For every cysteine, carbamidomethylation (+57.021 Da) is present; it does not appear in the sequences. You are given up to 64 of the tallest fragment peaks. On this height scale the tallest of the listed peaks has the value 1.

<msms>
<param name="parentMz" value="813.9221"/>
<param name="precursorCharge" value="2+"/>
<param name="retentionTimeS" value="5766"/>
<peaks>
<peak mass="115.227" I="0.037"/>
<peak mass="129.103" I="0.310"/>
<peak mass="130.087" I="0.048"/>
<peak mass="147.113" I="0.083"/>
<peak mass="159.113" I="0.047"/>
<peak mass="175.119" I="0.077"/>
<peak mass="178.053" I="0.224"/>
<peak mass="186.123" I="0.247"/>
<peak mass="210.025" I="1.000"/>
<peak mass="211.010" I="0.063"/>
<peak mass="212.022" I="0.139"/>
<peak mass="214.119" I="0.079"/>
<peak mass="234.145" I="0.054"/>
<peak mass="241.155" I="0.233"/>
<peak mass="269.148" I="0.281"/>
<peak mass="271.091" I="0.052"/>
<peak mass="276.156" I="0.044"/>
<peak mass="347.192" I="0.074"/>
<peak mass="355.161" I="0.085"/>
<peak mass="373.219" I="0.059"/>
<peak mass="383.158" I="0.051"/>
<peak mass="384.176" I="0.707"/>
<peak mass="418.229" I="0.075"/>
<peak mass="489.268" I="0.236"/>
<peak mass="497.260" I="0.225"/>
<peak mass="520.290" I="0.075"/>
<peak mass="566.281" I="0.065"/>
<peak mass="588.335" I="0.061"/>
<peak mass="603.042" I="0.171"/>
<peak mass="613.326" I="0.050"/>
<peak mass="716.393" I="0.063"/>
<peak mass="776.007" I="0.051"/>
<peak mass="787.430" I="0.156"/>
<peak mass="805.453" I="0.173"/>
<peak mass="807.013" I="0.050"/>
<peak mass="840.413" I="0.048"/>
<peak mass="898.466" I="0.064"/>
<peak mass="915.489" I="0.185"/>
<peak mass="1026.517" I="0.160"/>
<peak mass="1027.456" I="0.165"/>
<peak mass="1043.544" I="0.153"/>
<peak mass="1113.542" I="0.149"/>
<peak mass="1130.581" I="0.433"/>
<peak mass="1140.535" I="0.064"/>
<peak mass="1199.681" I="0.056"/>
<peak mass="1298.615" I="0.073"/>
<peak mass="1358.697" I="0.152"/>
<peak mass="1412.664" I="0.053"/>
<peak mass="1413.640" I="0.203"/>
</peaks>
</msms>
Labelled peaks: 129.10 [y1-H2O], 130.09 [y1-NH3], 147.11 [y1], 214.12 [int AAA], 241.16 [a2], 269.15 [b2], 276.16 [y2], 347.19 [y3], 384.18 [b3], 418.23 [y4], 489.27 [y5], 497.26 [b4], 566.28 [b5-H2O], 588.34 [y6], 613.33 [y12-H2O²⁺], 716.39 [y7], 787.43 [y8], 840.41 [b7], 898.47 [y9-NH3], 915.49 [y9], 1026.52 [y10-NH3], 1043.54 [y10], 1130.58 [y11], 1358.70 [y13]
Ranking:
1. (+26.02)-IEDLSQQAQVAAAEK (0.80)

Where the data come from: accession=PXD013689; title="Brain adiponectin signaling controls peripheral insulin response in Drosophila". Taxonomy: Drosophila melanogaster. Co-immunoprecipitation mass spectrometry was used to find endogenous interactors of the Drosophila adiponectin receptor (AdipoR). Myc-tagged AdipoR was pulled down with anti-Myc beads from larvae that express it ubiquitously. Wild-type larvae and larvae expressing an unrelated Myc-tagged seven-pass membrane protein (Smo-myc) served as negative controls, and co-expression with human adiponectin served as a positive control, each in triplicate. Digestion: trypsin. The instrument was Q Exactive.